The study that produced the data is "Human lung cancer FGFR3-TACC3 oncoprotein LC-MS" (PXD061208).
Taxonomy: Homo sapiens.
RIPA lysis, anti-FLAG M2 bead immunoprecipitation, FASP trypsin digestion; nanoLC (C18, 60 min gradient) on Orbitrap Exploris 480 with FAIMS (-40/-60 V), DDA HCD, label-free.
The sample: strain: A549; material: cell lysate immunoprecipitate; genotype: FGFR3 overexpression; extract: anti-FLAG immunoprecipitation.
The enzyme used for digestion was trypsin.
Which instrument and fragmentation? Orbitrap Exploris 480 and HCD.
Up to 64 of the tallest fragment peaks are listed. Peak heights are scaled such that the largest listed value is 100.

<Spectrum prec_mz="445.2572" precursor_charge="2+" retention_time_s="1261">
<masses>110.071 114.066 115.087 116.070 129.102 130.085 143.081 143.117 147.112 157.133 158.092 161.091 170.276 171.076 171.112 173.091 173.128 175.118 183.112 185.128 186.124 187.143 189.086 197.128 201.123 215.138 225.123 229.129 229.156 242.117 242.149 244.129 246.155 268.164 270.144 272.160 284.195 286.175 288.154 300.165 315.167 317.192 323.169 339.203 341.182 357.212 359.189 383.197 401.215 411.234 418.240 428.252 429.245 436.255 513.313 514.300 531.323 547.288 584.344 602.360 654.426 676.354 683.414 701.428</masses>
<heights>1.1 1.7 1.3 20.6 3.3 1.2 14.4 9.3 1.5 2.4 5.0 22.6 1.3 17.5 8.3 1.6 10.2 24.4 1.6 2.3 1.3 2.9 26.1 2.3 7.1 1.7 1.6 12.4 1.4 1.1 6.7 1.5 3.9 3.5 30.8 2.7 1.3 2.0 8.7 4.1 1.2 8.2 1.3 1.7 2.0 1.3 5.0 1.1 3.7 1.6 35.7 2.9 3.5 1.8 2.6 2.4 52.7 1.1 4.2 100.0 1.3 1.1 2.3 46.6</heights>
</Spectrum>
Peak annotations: 175.118 y1 +R | 246.155 y2 +A | 317.192 y3 +A | 418.240 y4 +T | 531.323 y5 +L | 602.360 y6 +A | 701.428 y7 +V | 189.086 b2 +ST | 288.154 b3 +V | 359.189 b4 +A | 158.092 y1-NH3 | 229.129 y2-NH3 | 300.165 y3-NH3 | 401.215 y4-NH3 | 513.313 y5-H2O | 514.300 y5-NH3 | 584.344 y6-H2O | 683.414 y7-H2O | 171.076 b2-H2O | 270.144 b3-H2O | 341.182 b4-H2O | 161.091 a2 | 436.255 precursor-H2O^2 | 115.087 int. AA-CO | 143.081 int. AA | 143.117 int. VA-CO | 157.133 int. AL-CO | 171.112 int. VA | 173.091 int. TA | 173.128 int. TV-CO | 183.112 int. TV-H2O | 185.128 int. AL | 187.143 int. LT-CO | 197.128 int. LT-H2O | 201.123 int. TV | 215.138 int. LT | 244.129 int. TAA | 268.164 int. ALT-H2O | 272.160 int. TVA | 284.195 int. VAL | 286.175 int. ALT | 357.212 int. ALTA
Rank 1: STVALTAAR
Assignment confidence: 0.99
Also possible: none in contention
Chemical formula: C37H68N12O13; Theoretical neutral mass: 888.5029 Da; Precursor mass error: -3.4 ppm; Cleavages seen: 7 of 8; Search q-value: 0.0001; From protein: RNA cytidine acetyltransferase (NAT10, Q9H0A0); Taxon: Homo sapiens; Precursor neutral mass: 888.500 Da; Residues the ladder does not order: S1-T2